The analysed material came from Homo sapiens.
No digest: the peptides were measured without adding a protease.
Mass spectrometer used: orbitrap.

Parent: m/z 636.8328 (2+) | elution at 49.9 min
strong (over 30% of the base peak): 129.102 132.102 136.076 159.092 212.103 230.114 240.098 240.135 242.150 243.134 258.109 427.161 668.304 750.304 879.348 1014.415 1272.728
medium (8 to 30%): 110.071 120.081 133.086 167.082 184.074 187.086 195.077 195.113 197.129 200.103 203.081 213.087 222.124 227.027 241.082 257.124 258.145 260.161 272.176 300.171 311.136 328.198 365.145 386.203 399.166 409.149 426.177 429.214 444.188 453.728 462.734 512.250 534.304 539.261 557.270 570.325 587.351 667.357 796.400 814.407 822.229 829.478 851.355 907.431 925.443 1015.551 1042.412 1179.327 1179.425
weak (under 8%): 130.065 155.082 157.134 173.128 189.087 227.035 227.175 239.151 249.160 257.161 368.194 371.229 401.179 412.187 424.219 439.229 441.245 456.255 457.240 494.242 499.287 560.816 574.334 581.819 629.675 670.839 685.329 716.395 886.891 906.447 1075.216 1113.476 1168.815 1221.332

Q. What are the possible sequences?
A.
1. QEWLEKQAQL (99%)

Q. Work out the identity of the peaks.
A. 132.102: y1, 260.161: y2, 587.351: y5, 716.395: y6, 829.478: y7, 1015.551: y8, 258.109: b2, 444.188: b3, 557.270: b4, 814.407: b6, 242.150: y2-H2O, 243.134: y2-NH3, 441.245: y4-H2O, 570.325: y5-NH3, 240.098: b2-H2O, 241.082: b2-NH3, 426.177: b3-H2O, 427.161: b3-NH3, 539.261: b4-H2O, 668.304: b5-H2O, 796.400: b6-H2O, 925.443: b7-NH3, 462.734: b7-H2O²⁺, 230.114: a2, 328.198: internal KQA, 368.194: internal EKQ-H2O, 371.229: internal LEK, 386.203: internal EKQ, 429.214: internal EWL, 456.255: internal KQAQ, 457.240: internal EKQA, 499.287: internal LEKQ, 159.092: imm. W

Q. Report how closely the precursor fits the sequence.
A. m/z calculated: 636.8328. Resulting error: 0.0 ppm.

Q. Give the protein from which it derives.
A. Nuclear mitotic apparatus protein 1 (NUMA1, Q14980), residues 353 to 362.

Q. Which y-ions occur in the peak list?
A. y1, y2, y5, y6, y7 and y8.